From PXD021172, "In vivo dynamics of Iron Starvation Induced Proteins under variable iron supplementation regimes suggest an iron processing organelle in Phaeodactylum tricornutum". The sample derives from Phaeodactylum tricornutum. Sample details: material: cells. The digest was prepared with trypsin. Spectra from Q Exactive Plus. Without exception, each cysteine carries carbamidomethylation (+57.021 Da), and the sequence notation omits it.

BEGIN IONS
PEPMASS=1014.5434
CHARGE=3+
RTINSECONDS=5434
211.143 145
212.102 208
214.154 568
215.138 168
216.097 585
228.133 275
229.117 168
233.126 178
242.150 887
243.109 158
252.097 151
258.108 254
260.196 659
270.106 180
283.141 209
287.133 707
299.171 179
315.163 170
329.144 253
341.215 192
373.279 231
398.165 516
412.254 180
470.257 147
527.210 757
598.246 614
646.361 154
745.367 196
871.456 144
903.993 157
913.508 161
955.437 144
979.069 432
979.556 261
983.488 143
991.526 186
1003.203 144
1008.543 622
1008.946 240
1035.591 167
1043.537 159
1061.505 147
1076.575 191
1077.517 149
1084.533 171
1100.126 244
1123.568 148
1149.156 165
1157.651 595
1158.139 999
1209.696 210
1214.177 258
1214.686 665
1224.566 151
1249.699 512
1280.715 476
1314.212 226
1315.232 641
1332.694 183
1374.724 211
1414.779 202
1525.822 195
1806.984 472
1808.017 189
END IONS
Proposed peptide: QSAQEALDEISTVIRNPEISSISSILLK
Match probability: 0.90
Close rivals: n/a
Modifications: none | Backbone bonds with an ion: 11 of 27 | Protein match: TOG domain-containing protein (PHATRDRAFT_49748, B7GBS0) | Precursor neutral mass: 3040.608 Da
Fragment matches: b2 (216.097) | y2 (260.196) | b3-NH3 (270.106) | b3 (287.133) | internal AQE (329.144) | y3 (373.279) | b4-NH3 (398.165) | b5-NH3 (527.210) | b6-NH3 (598.246) | y18++ (979.069) | prec-H2O+++ (1008.543) | y19++ (1035.591) | y20++ (1100.126) | y21++ (1157.651) | y22++ (1214.177) | y22++ isotope (1214.686) | y23++ (1249.699) | y24++ (1314.212)